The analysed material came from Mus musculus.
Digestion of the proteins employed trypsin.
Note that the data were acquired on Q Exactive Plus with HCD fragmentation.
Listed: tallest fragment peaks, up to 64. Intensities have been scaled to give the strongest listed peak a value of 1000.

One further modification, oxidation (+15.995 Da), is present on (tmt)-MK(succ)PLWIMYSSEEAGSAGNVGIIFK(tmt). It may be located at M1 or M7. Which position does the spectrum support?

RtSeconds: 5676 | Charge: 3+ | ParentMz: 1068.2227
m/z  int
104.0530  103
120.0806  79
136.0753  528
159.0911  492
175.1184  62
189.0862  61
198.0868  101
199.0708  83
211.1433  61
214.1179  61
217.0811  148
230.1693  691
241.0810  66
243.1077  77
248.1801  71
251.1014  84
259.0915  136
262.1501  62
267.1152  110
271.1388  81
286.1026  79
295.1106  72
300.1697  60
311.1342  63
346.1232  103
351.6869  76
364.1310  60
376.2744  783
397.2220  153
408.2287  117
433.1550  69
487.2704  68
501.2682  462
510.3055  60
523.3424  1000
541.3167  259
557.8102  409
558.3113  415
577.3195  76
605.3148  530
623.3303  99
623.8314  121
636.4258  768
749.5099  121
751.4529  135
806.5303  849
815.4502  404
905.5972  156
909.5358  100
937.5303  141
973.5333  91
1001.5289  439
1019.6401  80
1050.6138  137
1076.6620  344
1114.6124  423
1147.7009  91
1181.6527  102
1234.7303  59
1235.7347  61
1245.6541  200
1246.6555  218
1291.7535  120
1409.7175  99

(tmt)-M(ox)K(succ)PLWIMYSSEEAGSAGNVGIIFK(tmt), with M1 as the site. Localization to M1 is in line with b5²⁺ at 501.2682, b2 at 605.3148 and b5 at 1001.5289; localization to M7 is not.

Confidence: 90%
Labelled peaks:
104.0530: imm M
120.0806: imm F
136.0753: imm Y
159.0911: imm W
189.0862: int SE-CO
199.0708: int SE-H2O
211.1433: int PL
214.1179: int NV
217.0811: int SE
230.1693: tag ion
241.0810: int EE-H2O
243.1077: int AGN
251.1014: int YS
259.0915: int EE
267.1152: int MY-CO
271.1388: int GNV
295.1106: int MY
300.1697: int LW
346.1232: int SEE
351.6869: b3²⁺
376.2744: y1
397.2220: int PLW
408.2287: b4²⁺
433.1550: int SSEE
501.2682: b5²⁺
510.3055: int PLWI
523.3424: y2
541.3167: b2-CH4SO
557.8102: b6²⁺
558.3113: b6²⁺ iso1
577.3195: a2
605.3148: b2
623.3303: b7²⁺
623.8314: b7²⁺ iso1
636.4258: y3
749.5099: y4
751.4529: b4-CH4SO
806.5303: y5
815.4502: b4
905.5972: y6
937.5303: b5-CH4SO
973.5333: a5
1001.5289: b5
1019.6401: y7
1050.6138: b6-CH4SO
1076.6620: y8
1114.6124: b6
1147.7009: y9
1181.6527: b7-CH4SO
1234.7303: y10
1235.7347: y10 iso1
1245.6541: b7
1246.6555: b7 iso1
1291.7535: y11